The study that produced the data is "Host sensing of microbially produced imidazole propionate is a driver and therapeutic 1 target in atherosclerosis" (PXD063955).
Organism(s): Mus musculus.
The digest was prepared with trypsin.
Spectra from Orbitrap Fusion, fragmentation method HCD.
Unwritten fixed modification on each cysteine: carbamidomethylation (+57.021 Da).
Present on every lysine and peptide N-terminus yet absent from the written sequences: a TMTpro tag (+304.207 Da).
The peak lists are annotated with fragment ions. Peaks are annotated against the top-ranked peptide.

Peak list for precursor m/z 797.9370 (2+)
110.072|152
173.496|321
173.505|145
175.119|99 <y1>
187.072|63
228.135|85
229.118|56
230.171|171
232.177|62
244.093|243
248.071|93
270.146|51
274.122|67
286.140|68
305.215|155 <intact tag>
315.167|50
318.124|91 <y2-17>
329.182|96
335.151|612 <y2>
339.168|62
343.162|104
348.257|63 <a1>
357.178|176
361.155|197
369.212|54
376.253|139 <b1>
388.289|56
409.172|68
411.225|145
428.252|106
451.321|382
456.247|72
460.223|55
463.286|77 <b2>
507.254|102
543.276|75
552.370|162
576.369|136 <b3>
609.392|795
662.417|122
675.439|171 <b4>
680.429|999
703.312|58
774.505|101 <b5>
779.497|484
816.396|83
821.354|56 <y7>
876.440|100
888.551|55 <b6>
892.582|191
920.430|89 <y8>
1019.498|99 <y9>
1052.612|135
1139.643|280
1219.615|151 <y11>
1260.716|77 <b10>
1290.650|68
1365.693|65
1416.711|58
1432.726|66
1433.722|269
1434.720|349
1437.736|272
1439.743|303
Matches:
#1 ASLVVNVASDCR | probable
PTMs: only the fixed ones
Formula: C60[13C]7H116N18[15N]2O22S
Precursor mass error: +7.8 ppm
Share of listed intensity explained: 21%
Bond coverage: 8 of 11
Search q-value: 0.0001
Order taken from the database: V7-D10